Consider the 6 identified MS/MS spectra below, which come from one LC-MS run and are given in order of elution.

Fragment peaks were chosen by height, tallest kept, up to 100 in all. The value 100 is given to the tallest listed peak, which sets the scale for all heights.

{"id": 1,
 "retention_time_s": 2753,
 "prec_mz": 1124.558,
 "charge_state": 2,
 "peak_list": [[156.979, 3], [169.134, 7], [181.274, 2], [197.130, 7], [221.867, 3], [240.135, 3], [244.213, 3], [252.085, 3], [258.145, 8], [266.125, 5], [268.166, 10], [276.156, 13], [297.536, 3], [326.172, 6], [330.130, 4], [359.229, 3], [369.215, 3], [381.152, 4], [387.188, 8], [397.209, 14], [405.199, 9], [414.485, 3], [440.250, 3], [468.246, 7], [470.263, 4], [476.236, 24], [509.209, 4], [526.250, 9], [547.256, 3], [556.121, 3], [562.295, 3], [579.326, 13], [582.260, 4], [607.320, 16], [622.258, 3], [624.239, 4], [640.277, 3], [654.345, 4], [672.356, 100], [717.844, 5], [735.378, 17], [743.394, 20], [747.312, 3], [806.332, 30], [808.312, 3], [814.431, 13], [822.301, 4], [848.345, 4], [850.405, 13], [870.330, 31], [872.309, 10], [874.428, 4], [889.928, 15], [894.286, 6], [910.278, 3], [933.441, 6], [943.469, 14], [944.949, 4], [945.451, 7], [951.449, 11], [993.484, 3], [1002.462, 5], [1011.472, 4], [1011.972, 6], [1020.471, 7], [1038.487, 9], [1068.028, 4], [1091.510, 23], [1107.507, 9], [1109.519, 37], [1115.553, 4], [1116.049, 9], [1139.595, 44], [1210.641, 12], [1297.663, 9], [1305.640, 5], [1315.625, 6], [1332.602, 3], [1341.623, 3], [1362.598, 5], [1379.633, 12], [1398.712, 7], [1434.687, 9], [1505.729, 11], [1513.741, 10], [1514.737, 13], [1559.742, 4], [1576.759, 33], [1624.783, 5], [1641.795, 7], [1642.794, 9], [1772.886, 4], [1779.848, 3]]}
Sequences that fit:
  LLDQHQDTSAPVEAAPVAEEK, 0.99
Molecular formula: C96H154N26O36
Explained intensity: 78%
From protein: Small ribosomal subunit protein eS1 (EHI_065270, C4M609)
Precursor neutral mass: 2247.101 Da
Fragment assignments: y2 = 276.156, y3 = 405.199, y4 = 476.236, y6 = 672.356, y7 = 743.394, y8 = 814.431, y9 = 943.469, y11 = 1139.595, y12 = 1210.641, y13 = 1297.663, y14 = 1398.712, y15 = 1513.741, y16 = 1641.795, y17++ = 889.928, y19++ = 1011.472, b4 = 470.263, b5 = 607.320, b6 = 735.378, b7 = 850.405, b8 = 951.449, b9 = 1038.487, b10 = 1109.519, b12 = 1305.640, b13 = 1434.687, b13++ = 717.844, b14 = 1505.729, b15 = 1576.759, b17 = 1772.886, y2-H2O = 258.145, y3-H2O = 387.188, y6-H2O = 654.345, y16-NH3 = 1624.783, y18-H2O++ = 944.949, y18-NH3++ = 945.451, y19-H2O++ = 1002.462, b8-H2O = 933.441, b9-H2O = 1020.471, b10-H2O = 1091.510, b15-NH3 = 1559.742, a5 = 579.326, precursor-H2O++ = 1115.553, precursor-NH3++ = 1116.049, internal-PV-CO = 169.134, internal-PV = 197.130, internal-AAP = 240.135, internal-QH = 266.125, internal-APV = 268.166, internal-PVE = 326.172, internal-AEE = 330.130, internal-DQH = 381.152, internal-APVE = 397.209, internal-PVEAA = 468.246, internal-DQHQ = 509.209, internal-PVAEE = 526.250, y19++ iso1 = 1011.972, y15 iso1 = 1514.737, y16 iso1 = 1642.794

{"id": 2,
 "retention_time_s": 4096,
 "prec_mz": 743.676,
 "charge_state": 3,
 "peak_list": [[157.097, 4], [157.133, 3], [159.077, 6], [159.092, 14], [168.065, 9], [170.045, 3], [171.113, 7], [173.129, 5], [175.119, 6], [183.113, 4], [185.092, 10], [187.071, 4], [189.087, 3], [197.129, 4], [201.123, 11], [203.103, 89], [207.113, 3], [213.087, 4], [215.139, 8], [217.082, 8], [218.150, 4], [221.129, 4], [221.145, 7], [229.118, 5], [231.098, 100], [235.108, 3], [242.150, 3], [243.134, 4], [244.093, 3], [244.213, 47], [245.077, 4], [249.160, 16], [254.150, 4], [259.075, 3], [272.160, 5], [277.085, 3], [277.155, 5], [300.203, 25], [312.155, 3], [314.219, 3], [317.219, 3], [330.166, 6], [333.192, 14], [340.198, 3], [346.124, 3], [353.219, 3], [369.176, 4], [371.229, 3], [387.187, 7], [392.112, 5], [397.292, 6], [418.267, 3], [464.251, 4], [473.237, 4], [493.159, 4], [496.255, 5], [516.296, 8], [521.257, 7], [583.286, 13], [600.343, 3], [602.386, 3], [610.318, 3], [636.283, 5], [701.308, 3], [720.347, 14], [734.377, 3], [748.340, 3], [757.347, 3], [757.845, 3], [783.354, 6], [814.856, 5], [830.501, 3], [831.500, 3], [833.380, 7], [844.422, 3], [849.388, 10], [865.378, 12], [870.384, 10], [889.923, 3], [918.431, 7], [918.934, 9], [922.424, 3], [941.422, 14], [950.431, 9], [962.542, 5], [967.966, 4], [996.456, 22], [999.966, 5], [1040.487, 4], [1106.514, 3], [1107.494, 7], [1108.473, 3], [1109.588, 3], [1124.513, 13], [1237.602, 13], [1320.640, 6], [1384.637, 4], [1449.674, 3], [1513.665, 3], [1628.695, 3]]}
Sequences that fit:
  TEVGLTDEM(+15.99)LQFEHSYWK, 0.99
Molecular formula: C100H145N23O33S
Explained intensity: 66%
From protein: Haloacid dehalogenase-like hydrolase domain-containing protein (EHI_153750, C4LSF5)
Precursor neutral mass: 2228.006 Da
Fragment assignments: y2 = 333.192, y3 = 496.255, y4 = 583.286, y5 = 720.347, y6 = 849.388, y7 = 996.456, y8 = 1124.513, y9 = 1237.602, y10 = 1384.637, y11 = 1513.665, y11++ = 757.347, y12 = 1628.695, y12++ = 814.856, y13++ = 865.378, y15++ = 950.431, y16++ = 999.966, b2 = 231.098, b3 = 330.166, b4 = 387.187, y8-H2O = 1106.514, y8-NH3 = 1107.494, y10-CH4SO = 1320.640, y11-CH4SO = 1449.674, y11-H2O++ = 748.340, y13-CH4SO++ = 833.380, y15-CH4SO++ = 918.431, y15-H2O++ = 941.422, y16-CH4SO++ = 967.966, b2-H2O = 213.087, b3-H2O = 312.155, b4-H2O = 369.176, a2 = 203.103, internal-VG = 157.097, internal-GL = 171.113, internal-TD-CO = 189.087, internal-LT-H2O = 197.129, internal-EV-CO = 201.123, internal-LT = 215.139, internal-TD = 217.082, internal-EV = 229.118, internal-LQ = 242.150, internal-DE = 245.077, internal-GLT-H2O = 254.150, internal-EM(+15.99)-H2O = 259.075, internal-GLT = 272.160, internal-EM(+15.99) = 277.085, internal-TDE = 346.124, internal-VGLT = 371.229, internal-DEM(+15.99) = 392.112, internal-TDEM(+15.99) = 493.159, Imm-W = 159.092, y11++ iso1 = 757.845, y15-CH4SO++ iso1 = 918.934

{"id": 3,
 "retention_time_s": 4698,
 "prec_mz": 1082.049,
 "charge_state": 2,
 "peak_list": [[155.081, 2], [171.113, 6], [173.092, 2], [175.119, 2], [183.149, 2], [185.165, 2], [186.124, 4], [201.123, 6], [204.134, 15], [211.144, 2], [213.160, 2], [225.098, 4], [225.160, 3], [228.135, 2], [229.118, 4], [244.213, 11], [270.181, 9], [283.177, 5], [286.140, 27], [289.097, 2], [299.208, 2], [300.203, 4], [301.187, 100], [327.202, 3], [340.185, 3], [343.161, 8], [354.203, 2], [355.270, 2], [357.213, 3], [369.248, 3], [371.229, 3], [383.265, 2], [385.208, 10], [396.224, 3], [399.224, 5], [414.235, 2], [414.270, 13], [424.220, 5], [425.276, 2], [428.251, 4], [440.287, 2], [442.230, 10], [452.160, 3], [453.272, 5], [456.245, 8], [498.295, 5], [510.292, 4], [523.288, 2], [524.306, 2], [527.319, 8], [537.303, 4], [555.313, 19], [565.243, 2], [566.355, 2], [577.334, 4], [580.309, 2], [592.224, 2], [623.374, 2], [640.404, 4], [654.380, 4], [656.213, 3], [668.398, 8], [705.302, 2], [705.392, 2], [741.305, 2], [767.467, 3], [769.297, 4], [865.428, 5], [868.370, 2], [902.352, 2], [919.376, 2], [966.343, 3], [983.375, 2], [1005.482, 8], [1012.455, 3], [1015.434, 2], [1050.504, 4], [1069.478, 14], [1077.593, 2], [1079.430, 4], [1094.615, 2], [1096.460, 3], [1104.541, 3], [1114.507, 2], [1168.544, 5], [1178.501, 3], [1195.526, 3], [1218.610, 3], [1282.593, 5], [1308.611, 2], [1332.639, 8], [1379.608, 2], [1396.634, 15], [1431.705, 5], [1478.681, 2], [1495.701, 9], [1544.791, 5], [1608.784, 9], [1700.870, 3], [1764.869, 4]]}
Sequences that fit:
  GIDIGVLVNNVGM(+15.99)C(+57.02)QYLPGK, 0.99
Molecular formula: C94H155N25O29S2
Explained intensity: 72%
From protein: B-keto acyl reductase, putative (EHI_163540, C4M3T5)
Precursor neutral mass: 2162.083 Da
Fragment assignments: y2 = 204.134, y3 = 301.187, y4 = 414.270, y5 = 577.334, y6 = 705.392, y7 = 865.428, y8 = 1012.455, y9 = 1069.478, y10 = 1168.544, y11 = 1282.593, y12 = 1396.634, y13 = 1495.701, y14 = 1608.784, y16 = 1764.869, b2 = 171.113, b3 = 286.140, b4 = 399.224, b5 = 456.245, b6 = 555.313, b7 = 668.398, b8 = 767.467, b11 = 1094.615, y2-H2O = 186.124, y3-H2O = 283.177, y9-CH4SO = 1005.482, y12-CH4SO = 1332.639, y12-NH3 = 1379.608, y13-CH4SO = 1431.705, y13-NH3 = 1478.681, y14-CH4SO = 1544.791, y16-CH4SO = 1700.870, b6-H2O = 537.303, b11-NH3 = 1077.593, a4 = 371.229, a5 = 428.251, a6 = 527.319, a7 = 640.404, internal-PG = 155.081, internal-LP-CO = 183.149, internal-VL-CO = 185.165, internal-ID-CO = 201.123, internal-LP = 211.144, internal-VL = 213.160, internal-ID = 229.118, internal-IGV = 270.181, internal-C(+57.02)Q = 289.097, internal-LVN = 327.202, internal-GVLV = 369.248, internal-IGVL = 383.265, internal-DIGV = 385.208, internal-C(+57.02)QY = 452.160, internal-C(+57.02)QYL = 565.243

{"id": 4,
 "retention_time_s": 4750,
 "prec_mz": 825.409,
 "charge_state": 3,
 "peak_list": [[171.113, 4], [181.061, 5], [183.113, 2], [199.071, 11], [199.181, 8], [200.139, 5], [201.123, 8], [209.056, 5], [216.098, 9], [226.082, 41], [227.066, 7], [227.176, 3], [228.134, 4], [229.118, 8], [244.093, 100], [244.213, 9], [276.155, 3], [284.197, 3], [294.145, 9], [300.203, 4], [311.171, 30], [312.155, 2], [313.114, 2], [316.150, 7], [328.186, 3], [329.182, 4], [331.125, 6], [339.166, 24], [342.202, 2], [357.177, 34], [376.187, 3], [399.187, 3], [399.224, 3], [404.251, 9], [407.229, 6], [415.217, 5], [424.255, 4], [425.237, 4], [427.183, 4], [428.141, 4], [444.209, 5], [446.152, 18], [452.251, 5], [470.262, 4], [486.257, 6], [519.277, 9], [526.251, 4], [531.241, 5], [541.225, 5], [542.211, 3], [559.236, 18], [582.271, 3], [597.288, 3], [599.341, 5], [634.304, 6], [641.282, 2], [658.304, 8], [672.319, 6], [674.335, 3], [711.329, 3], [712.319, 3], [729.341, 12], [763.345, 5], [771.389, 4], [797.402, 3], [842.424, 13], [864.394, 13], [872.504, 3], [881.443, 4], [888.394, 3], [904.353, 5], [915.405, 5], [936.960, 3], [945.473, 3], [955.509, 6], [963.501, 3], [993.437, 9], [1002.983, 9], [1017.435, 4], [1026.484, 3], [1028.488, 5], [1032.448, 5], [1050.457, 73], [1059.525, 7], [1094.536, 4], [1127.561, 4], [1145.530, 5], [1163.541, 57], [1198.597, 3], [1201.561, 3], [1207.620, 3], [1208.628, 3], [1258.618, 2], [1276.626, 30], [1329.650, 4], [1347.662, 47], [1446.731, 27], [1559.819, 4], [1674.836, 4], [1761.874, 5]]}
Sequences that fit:
  ENIIDQSDIVAIIGETEDDKEK, 0.99
Molecular formula: C104H172N26O43
Explained intensity: 74%
From protein: Uncharacterized protein (EHI_013190, C4LX85)
Precursor neutral mass: 2473.205 Da
Fragment assignments: y2 = 276.155, y3 = 404.251, y4 = 519.277, y5 = 634.304, y6 = 763.345, y7 = 864.394, y8 = 993.437, y9 = 1050.457, y10 = 1163.541, y10++ = 582.271, y11 = 1276.626, y12 = 1347.662, y12++ = 674.335, y13 = 1446.731, y14 = 1559.819, y15 = 1674.836, y16 = 1761.874, y16++ = 881.443, y17++ = 945.473, y18++ = 1002.983, y19++ = 1059.525, b2 = 244.093, b3 = 357.177, b4 = 470.262, b8 = 915.405, b9 = 1028.488, b10 = 1127.561, b11 = 1198.597, y9-H2O = 1032.448, y10-H2O = 1145.530, y11-H2O = 1258.618, y12-H2O = 1329.650, y17-NH3++ = 936.960, b2-H2O = 226.082, b2-NH3 = 227.066, b3-H2O = 339.166, b4-H2O = 452.251, a2 = 216.098, a3 = 329.182, internal-VA = 171.113, internal-II-CO = 199.181, internal-NI-CO = 200.139, internal-ID-CO = 201.123, internal-II = 227.176, internal-NI = 228.134, internal-ID = 229.118, internal-IVA = 284.197, internal-DQS-H2O = 313.114, internal-SDI = 316.150, internal-DIV = 328.186, internal-DQS = 331.125, internal-IID = 342.202, internal-DIVA = 399.224, internal-SDIV = 415.217, internal-IDQS = 444.209, internal-DQSD = 446.152

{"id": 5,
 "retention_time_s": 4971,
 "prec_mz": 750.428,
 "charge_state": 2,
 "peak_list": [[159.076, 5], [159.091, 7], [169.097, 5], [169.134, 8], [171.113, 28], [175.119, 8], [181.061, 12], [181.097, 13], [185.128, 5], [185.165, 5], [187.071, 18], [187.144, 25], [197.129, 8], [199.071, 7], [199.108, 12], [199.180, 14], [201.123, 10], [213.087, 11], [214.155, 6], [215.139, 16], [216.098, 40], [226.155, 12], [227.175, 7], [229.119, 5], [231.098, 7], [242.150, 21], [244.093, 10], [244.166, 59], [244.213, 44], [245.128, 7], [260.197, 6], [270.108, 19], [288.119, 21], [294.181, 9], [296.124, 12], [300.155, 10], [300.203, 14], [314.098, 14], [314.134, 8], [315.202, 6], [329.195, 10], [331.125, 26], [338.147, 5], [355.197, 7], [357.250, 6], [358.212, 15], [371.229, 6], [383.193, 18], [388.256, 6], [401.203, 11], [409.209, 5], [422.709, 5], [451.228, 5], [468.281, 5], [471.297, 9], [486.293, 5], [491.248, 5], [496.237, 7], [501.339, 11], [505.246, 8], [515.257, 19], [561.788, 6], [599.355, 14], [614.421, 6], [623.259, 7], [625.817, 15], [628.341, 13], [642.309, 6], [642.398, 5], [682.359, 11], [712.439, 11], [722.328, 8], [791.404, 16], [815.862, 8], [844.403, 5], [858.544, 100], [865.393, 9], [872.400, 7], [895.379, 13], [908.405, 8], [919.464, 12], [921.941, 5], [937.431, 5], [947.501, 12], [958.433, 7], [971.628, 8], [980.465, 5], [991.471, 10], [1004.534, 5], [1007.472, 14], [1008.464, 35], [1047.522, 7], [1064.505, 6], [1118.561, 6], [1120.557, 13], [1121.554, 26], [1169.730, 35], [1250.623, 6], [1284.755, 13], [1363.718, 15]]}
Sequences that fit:
  SQDPTIPFILQLK, 0.99
Molecular formula: C70H114N16O20
Explained intensity: 29%
From protein: Uncharacterized protein (EHI_087610, C4LX26)
Precursor neutral mass: 1498.841 Da
Fragment assignments: y2 = 260.197, y3 = 388.256, y4 = 501.339, y5 = 614.421, y7 = 858.544, y8 = 971.628, y10 = 1169.730, y11 = 1284.755, b2 = 216.098, b3 = 331.125, b6 = 642.309, y3-NH3 = 371.229, b2-NH3 = 199.071, b3-NH3 = 314.098, b7-NH3 = 722.328, internal-DPT-H2O = 296.124, internal-DPT = 314.134, internal-IPF = 358.212, internal-IPFI = 471.297, internal-PFILQ = 599.355, internal-PFILQL = 712.439
Likely co-fragmented peptide: AVAHHTSASFIQIVGSEFAQQYLGEGPR [z=4] - b2 = 171.113, y1 = 175.119, b3 = 242.150, y3 = 329.195, y5 = 515.257, y6 = 628.341, y7 = 791.404, y8 = 919.464, y9 = 1047.522, y10 = 1118.561, b12 = 1250.623, b13 = 1363.718

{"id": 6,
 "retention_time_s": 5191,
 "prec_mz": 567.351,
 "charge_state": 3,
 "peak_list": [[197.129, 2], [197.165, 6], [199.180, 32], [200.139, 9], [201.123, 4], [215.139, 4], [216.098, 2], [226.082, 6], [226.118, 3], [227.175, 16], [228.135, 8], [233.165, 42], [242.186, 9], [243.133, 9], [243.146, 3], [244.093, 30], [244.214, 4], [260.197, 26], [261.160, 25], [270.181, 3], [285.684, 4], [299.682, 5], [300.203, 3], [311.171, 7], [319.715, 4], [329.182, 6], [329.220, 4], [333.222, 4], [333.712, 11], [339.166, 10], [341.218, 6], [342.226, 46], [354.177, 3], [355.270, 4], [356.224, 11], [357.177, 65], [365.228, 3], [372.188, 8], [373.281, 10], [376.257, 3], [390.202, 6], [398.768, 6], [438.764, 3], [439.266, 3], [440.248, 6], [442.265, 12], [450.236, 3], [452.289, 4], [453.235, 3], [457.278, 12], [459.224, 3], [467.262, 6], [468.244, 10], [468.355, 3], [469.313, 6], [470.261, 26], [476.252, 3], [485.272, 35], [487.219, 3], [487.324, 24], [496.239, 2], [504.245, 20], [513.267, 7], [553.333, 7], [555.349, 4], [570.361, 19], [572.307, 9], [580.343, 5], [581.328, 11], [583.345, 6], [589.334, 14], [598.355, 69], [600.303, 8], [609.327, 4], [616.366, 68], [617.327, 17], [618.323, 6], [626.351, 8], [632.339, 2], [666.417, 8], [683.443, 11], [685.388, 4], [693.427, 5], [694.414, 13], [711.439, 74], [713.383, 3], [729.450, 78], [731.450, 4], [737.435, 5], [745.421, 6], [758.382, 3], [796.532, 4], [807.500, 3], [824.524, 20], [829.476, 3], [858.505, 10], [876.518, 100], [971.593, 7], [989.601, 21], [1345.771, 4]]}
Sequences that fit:
  ILKNELIFLENILK, 0.99
Molecular formula: C81H138N18O21
Explained intensity: 76%
From protein: ethanolamine kinase (EHI_152340, C4LSS1)
Precursor neutral mass: 1699.031 Da
Fragment assignments: y2 = 260.197, y3 = 373.281, y4 = 487.324, y5 = 616.366, y6 = 729.450, y6++ = 365.228, y7 = 876.518, y7++ = 438.764, y8 = 989.601, y11 = 1345.771, y12++ = 737.435, b2 = 227.175, b3 = 355.270, b4 = 469.313, b5 = 598.355, b5++ = 299.682, b6 = 711.439, b6++ = 356.224, b7 = 824.524, b8 = 971.593, y2-H2O = 242.186, y7-H2O = 858.505, b4-NH3 = 452.289, b5-H2O = 580.343, b5-NH3 = 581.328, b6-H2O = 693.427, b6-NH3 = 694.414, b7-NH3 = 807.500, a2 = 199.180, a5 = 570.361, a6 = 683.443, a7 = 796.532, internal-NI-CO = 200.139, internal-EL-CO = 215.139, internal-NE-CO = 216.098, internal-NE-H2O = 226.082, internal-NI = 228.135, internal-IF-CO = 233.165, internal-EL = 243.133, internal-KN = 243.146, internal-NE = 244.093, internal-IF = 261.160, internal-NEL-H2O = 339.166, internal-NIL = 341.218, internal-KNE-H2O = 354.177, internal-NEL = 357.177, internal-KNE = 372.188, internal-FLE = 390.202, internal-NELI = 470.261, internal-LKNE = 485.272, internal-FLEN = 504.245, y7++ iso1 = 439.266

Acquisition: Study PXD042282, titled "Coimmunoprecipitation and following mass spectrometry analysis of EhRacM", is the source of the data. Organism of origin: Entamoeba histolytica HM-1:IMSS. The sample: strain: HM-1:IMSS; material: trophozoites; genotype: empty vector (pEhEx-HA mock); treatment: DSP crosslinking; medium: BIS medium; extract: anti-HA co-immunoprecipitation eluate. The digesting enzyme was trypsin. Instrument | Orbitrap Fusion Lumos.